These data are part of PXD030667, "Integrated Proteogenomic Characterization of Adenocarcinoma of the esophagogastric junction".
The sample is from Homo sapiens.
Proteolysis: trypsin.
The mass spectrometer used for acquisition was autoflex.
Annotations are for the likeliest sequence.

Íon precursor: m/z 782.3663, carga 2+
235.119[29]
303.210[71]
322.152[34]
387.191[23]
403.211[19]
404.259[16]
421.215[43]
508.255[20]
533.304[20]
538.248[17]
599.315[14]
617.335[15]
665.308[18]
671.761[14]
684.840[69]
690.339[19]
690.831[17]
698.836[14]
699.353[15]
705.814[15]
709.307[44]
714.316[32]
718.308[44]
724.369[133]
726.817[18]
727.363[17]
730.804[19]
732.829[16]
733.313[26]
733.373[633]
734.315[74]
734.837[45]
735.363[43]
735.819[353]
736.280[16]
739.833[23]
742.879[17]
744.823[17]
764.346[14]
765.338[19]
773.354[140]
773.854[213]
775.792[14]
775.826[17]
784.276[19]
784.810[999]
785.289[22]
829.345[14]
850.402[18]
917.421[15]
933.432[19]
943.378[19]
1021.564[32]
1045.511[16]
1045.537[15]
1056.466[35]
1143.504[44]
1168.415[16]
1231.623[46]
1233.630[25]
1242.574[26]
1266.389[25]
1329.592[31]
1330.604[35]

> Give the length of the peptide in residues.
It contains 13 residues.

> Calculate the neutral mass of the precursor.
Take the m/z, subtract 1.00728, multiply what remains by 2, and you get 1562.718 Da.

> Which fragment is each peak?
733.373 -> precursor-H3PO4++, 773.854 -> precursor-NH3++, 773.354 -> precursor-H2O++, 303.210 -> y2, 684.840 -> y12-H3PO4++, 1231.623 -> y11-H3PO4, 1143.504 -> y9, 709.307 -> b12++, 421.215 -> b4, 1330.604 -> y11 isotope, 1056.466 -> y8, 322.152 -> b3, 714.316 -> y5, 1329.592 -> y11, 235.119 -> b2, 1242.574 -> y10, 533.304 -> y4, 508.255 -> b5, 943.378 -> y7, 933.432 -> b9-H3PO4, 403.211 -> b4-H2O, 665.308 -> y11++, 850.402 -> b8, 404.259 -> y3, 1045.537 -> y9-H3PO4, 829.345 -> y6

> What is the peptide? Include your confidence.
1. PHSVSLNDT[Phospho]ETRK - high

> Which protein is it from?
Vesicle-associated membrane protein-associated protein A (VAPA, Q9P0L0), residues 162 to 174.